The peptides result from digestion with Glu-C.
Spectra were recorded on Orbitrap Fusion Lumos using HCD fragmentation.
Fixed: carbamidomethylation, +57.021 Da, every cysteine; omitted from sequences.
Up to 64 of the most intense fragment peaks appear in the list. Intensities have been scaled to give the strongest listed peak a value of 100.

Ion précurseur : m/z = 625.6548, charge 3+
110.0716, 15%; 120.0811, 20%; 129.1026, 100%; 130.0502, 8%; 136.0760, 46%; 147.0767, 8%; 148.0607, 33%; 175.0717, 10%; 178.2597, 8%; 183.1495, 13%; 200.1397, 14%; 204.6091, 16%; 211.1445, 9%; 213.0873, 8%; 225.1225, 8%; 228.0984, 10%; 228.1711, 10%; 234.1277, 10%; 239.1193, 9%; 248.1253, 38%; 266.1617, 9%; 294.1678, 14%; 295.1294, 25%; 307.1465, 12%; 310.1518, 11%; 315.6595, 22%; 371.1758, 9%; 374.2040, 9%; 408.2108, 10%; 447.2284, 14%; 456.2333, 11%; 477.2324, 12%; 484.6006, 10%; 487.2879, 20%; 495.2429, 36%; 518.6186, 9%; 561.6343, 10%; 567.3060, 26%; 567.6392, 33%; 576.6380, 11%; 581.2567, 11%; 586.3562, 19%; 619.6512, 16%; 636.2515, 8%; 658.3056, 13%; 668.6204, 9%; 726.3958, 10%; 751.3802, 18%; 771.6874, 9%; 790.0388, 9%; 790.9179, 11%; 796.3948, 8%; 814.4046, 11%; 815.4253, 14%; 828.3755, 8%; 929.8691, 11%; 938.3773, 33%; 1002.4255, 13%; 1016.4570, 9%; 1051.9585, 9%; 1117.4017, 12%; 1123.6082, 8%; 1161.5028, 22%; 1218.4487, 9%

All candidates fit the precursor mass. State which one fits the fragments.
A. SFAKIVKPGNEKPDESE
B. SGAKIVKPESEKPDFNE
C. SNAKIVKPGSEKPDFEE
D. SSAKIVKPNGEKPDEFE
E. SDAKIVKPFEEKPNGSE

(D)
Count the b and y ions that match: 1 for A, 1 for B, 3 for C, 13 for D and 1 for E.

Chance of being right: 0.99
Matched peaks: 120.0811 -> imm. F; 130.0502 -> y1-H2O; 147.0767 -> a2; 148.0607 -> y1; 175.0717 -> b2; 228.0984 -> b3-H2O; 295.1294 -> y2; 374.2040 -> b4; 487.2879 -> b5; 581.2567 -> y10++; 586.3562 -> b6; 619.6512 -> parent-H2O+++; 636.2515 -> y5; 726.3958 -> b14++; 751.3802 -> y13++; 790.9179 -> b15++; 815.4253 -> y14++; 1161.5028 -> y10